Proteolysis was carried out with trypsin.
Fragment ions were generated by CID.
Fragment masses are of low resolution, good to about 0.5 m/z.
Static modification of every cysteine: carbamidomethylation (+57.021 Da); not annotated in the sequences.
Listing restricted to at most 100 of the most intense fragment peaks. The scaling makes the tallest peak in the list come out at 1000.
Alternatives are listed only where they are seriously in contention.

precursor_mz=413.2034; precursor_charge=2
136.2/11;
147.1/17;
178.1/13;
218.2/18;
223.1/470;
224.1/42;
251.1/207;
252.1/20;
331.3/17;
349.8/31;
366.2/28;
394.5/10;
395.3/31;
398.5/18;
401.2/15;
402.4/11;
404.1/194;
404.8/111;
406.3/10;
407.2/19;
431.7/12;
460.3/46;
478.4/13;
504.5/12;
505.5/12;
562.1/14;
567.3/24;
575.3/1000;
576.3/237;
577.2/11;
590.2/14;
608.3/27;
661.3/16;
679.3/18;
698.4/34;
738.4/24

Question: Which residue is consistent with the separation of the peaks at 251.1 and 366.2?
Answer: The spacing comes out at 115.1. That corresponds to aspartate (D), residue mass 115.0.

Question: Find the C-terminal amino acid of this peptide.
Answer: Residue: lysine (K).

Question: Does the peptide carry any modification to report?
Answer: No modifications to list.

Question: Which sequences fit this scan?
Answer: {"SYDELAK": 0.99}

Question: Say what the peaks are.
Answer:
ion	m/z
y4	460.3
y5	575.3
y6	738.4
b2	251.1
b3	366.2
b5	608.3
a2	223.1
prec-H2O 2+	404.1
y5 isotope	576.3

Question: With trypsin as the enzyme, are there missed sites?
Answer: Missed sites: 0.

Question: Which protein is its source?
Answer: GOLD domain-containing protein (CGI_10015076, K1QBY6), residues 100 to 106.

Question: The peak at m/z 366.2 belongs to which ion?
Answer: m/z 366.2 represents b3, namely the first 3 residues (SYD), charge 1+.

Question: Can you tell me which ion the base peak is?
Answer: m/z 575.3 is due to y5, that is, the last 5 residues (DELAK), charge 1+.